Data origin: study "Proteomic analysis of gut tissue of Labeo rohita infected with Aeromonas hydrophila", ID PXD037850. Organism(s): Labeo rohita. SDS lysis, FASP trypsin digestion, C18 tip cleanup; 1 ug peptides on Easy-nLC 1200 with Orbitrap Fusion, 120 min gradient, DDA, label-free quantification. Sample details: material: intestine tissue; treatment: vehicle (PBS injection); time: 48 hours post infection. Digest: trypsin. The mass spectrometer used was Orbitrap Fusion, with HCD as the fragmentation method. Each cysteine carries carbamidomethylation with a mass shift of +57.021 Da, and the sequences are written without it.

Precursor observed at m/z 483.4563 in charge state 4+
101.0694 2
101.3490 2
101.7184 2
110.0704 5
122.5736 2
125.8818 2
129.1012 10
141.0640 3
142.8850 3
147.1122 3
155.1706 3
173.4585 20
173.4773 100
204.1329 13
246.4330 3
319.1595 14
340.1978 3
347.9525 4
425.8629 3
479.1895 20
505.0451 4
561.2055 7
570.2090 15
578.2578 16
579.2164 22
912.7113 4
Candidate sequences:
#1 EGKDSCHGDGGGPVVCN[Deamidated]GK 90%
Formula: C75H119N25O31S2
Monoisotopic mass: 1929.7945 Da
Precursor error: +0.8 ppm
Bond coverage: 6 of 18
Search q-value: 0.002
Source protein: trypsin (ROHU_021652, A0A498N0A5)
Location: 80-98
Order taken from the database: E1-G12, P13-V14
Assigned peaks: b12^2 (579.2164), y4 (479.1895), y5 (578.2578), b12-18^2 (570.2090), y3 (319.1595), y2 (204.1329), y1-18 (129.1012), Imm-H (110.0704), y1 (147.1122)